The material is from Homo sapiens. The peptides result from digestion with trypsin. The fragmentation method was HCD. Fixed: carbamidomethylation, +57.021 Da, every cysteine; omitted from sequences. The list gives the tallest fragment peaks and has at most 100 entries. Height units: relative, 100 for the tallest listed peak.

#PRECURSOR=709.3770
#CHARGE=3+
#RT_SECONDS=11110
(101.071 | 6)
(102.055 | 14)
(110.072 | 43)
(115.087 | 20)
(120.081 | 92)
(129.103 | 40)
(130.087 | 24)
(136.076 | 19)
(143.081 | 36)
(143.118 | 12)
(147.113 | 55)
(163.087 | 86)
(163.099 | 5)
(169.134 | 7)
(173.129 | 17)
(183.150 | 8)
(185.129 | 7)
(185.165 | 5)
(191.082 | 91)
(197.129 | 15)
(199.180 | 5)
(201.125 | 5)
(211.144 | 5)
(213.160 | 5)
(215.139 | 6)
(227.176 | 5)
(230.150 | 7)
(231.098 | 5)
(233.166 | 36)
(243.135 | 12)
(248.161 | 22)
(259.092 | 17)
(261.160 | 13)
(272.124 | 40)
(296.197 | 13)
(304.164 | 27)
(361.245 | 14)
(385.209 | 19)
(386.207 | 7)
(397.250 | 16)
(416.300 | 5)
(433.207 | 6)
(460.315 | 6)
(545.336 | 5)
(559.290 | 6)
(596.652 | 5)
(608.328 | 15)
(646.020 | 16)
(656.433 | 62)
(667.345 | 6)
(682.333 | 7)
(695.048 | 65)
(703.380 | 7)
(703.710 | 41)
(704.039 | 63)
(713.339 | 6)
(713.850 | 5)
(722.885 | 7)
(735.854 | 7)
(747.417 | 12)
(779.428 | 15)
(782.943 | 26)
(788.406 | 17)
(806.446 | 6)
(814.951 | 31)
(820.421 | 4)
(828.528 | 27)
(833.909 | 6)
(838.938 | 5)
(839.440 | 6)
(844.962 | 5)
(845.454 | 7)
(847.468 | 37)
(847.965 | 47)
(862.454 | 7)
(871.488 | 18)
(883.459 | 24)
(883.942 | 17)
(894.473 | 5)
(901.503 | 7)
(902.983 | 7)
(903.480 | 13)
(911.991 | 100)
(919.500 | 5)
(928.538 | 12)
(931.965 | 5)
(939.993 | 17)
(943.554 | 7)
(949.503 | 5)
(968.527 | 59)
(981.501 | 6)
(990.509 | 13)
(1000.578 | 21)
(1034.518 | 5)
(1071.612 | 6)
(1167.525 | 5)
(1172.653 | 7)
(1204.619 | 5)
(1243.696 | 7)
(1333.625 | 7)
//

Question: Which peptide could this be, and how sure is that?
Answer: [+43.0058]-FLEEATRVSQEHPVVLTK
P(correct): 0.99

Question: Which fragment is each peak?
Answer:
Imm-Q	101.07
Imm-E	102.06
Imm-H	110.07
Imm-F	120.08
y_1-H2O+	129.10
y_1-NH3+	130.09
y_1+	147.11
a_1+	163.09
int PV-CO	169.13
int VL-CO	185.17
b_1+	191.08
int PV	197.13
int VL	213.16
int LT	215.14
y_2-H2O+	230.15
int EE-CO	231.10
int LE	243.14
y_2+	248.16
int EE	259.09
int PVV	296.20
b_2+	304.16
y_3+	361.25
y_7++	397.25
b_3+	433.21
y_4+	460.32
y_16+++	608.33
y_17+++	646.02
y_6+	656.43
p-H2O+++	703.38
p-NH3+++	703.71
p-NH3+++ M+1	704.04
b_12++	735.85
y_13++	747.42
y_14++	782.94
b_14++	833.91
y_15-NH3++	838.94
y_15-NH3++ M+1	839.44
y_15++	847.47
y_15++ M+1	847.97
b_15++	883.46
y_16-H2O++	902.98
y_16-NH3++	903.48
y_16++	911.99
b_16++	939.99
y_17++	968.53
b_17-H2O++	981.50
b_17++	990.51
b_10+	1204.62
b_11+	1333.63